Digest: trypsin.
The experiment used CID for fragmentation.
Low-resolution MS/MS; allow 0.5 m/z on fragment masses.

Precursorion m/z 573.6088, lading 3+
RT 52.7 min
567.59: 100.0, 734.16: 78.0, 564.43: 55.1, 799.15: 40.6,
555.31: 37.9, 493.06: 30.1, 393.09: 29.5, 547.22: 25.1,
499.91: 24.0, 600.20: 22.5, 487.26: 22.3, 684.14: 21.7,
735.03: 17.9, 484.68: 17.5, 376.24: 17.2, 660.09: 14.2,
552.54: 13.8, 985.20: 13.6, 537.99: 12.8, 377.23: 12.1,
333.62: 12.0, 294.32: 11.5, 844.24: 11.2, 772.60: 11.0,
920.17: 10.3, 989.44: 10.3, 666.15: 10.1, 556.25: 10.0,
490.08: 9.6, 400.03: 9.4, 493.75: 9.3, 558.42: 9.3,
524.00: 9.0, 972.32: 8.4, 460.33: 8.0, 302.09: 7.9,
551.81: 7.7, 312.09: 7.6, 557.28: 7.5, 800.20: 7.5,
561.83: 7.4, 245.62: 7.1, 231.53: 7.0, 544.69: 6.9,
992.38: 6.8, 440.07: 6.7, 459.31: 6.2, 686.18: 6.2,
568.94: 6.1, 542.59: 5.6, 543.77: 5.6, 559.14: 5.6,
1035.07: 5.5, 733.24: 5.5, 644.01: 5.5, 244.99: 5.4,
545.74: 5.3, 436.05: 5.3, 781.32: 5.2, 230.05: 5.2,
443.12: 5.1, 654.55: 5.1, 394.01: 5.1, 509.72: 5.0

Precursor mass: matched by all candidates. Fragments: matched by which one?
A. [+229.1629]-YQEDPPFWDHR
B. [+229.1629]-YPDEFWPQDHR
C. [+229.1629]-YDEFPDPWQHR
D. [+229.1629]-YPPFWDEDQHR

Candidate D: [+229.1629]-YPPFWDEDQHR.

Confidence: 99%
Fragment matches: 312.09 -> y2, 440.07 -> y3, 555.31 -> y4, 684.14 -> y5, 799.15 -> y6, 400.03 -> y6^2, 985.20 -> y7, 493.06 -> y7^2, 393.09 -> b1, 490.08 -> b2, 734.16 -> b4, 920.17 -> b5, 772.60 -> b10^2, 537.99 -> y4-17, 333.62 -> y5-18^2, 559.14 -> a3, 567.59 -> parent-18^3, 394.01 -> b1 isotope, 556.25 -> y4 isotope, 735.03 -> b4 isotope, 800.20 -> y6 isotope